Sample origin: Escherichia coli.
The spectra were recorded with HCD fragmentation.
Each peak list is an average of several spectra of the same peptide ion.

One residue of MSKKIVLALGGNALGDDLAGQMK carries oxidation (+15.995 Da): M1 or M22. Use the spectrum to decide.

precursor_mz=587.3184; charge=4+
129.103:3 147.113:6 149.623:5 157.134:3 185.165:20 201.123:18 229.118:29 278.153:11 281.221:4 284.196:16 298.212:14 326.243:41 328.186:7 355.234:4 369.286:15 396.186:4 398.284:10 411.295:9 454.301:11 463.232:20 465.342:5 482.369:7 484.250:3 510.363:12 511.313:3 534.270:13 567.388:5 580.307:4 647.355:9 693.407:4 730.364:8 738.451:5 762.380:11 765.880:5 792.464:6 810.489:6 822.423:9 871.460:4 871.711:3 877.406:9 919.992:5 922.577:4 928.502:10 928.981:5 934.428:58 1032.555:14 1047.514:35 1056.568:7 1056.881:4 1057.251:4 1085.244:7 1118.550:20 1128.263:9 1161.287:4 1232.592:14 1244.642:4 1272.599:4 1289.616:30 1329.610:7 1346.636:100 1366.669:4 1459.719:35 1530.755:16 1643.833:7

M1 accounts for y9 at 934.428, y10 at 1047.514 and y14 at 1346.636, which M22 cannot do. The modified residue is M1: M[+15.9949]SKKIVLALGGNALGDDLAGQMK.

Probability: 0.99
Labelled peaks: y14 = 1346.64, y9 = 934.43, IVL internal = 326.24, y10 = 1047.51, y15 = 1459.72, y13 = 1289.62, DL internal = 229.12, y11 = 1118.55, y4 = 463.23, DL-CO internal = 201.12, y16 = 1530.76, VLA internal = 284.20, LAL internal = 298.21, y12 = 1232.59, y5 = 534.27, y7 = 762.38, y2 = 278.15, y19++ = 928.50, y6 = 647.36, y8 = 877.41, y17++ = 822.42, y15++ = 730.36, y17 = 1643.83, y14-NH3 = 1329.61, y1 = 147.11, y19-NH3++ = 919.99, y16++ = 765.88, LALG internal = 355.23, y1-H2O = 129.10